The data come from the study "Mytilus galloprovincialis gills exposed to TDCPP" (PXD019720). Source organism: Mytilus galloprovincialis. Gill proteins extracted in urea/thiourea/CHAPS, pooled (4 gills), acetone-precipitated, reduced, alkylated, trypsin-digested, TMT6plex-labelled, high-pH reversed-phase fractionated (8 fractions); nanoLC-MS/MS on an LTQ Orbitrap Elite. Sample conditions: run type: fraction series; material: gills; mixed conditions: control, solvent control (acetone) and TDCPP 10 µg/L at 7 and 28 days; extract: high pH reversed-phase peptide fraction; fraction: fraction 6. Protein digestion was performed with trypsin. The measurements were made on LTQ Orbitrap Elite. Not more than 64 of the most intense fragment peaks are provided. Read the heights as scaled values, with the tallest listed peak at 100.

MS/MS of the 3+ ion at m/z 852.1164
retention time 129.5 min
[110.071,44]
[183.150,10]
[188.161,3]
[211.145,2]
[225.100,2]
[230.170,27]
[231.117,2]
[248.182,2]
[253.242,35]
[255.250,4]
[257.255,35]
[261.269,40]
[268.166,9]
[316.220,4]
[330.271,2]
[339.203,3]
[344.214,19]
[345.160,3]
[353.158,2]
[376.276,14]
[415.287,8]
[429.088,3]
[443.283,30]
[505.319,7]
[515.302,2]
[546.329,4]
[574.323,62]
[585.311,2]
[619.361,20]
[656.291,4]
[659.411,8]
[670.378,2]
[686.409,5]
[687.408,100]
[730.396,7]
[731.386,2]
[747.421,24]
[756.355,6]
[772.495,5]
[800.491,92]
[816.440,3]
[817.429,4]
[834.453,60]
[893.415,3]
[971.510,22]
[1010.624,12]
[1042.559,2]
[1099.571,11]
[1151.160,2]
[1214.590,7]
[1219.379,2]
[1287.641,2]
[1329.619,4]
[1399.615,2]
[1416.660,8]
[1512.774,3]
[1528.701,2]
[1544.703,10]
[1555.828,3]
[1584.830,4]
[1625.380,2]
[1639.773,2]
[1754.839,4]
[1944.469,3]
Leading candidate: [TMT6plex]-NVMLLPIGASDDGAHSQNEK[TMT6plex], probability 99%
Molecular formula: C103[13C]8H182N28[15N]2O36S; Calculated mass: 2553.3263 Da; Mass error: +0.4 ppm; Explained intensity: 79%; Bond coverage: 17 of 19; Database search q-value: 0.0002; Source protein: Cytosolic nonspecific dipeptidase (MGAL_10B057153, A0A8B6GU63); Position in protein: 119-138; Observed mass: 2553.327 Da; Order not shown by the fragments: P6-I7, G8-A9
Explained peaks:
[110.071,44] [immonium H]
[183.150,10] [internal-LP-CO]
[188.161,3] [unassigned]
[211.145,2] [internal-LP]
[225.100,2] [internal-HS]
[230.170,27] [whole tag]
[231.117,2] [internal-VM]
[248.182,2] [unassigned]
[253.242,35] [unassigned]
[255.250,4] [unassigned]
[257.255,35] [unassigned]
[261.269,40] [unassigned]
[268.166,9] [internal-PIG]
[316.220,4] [a1]
[330.271,2] [unassigned]
[339.203,3] [internal-PIGA]
[344.214,19] [b1]
[345.160,3] [unassigned]
[353.158,2] [internal-HSQ]
[376.276,14] [y1]
[415.287,8] [a2]
[429.088,3] [unassigned]
[443.283,30] [b2]
[505.319,7] [y2]
[515.302,2] [unassigned]
[546.329,4] [a3]
[574.323,62] [b3]
[585.311,2] [unassigned]
[619.361,20] [y3]
[656.291,4] [unassigned]
[659.411,8] [a4]
[670.378,2] [b4-NH3]
[686.409,5] [unassigned]
[687.408,100] [b4]
[730.396,7] [y4-NH3]
[731.386,2] [unassigned]
[747.421,24] [y4]
[756.355,6] [unassigned]
[772.495,5] [a5]
[800.491,92] [b5]
[816.440,3] [y5-H2O]
[817.429,4] [y5-NH3]
[834.453,60] [y5]
[893.415,3] [unassigned]
[971.510,22] [y6]
[1010.624,12] [b7]
[1042.559,2] [y7]
[1099.571,11] [y8]
[1151.160,2] [unassigned]
[1214.590,7] [y9]
[1219.379,2] [unassigned]
[1287.641,2] [unassigned]
[1329.619,4] [y10]
[1399.615,2] [y11-NH3]
[1416.660,8] [y11]
[1512.774,3] [unassigned]
[1528.701,2] [unassigned]
[1544.703,10] [y13]
[1555.828,3] [unassigned]
[1584.830,4] [unassigned]
[1625.380,2] [unassigned]
[1639.773,2] [y14-H2O]
[1754.839,4] [y15]
[1944.469,3] [unassigned]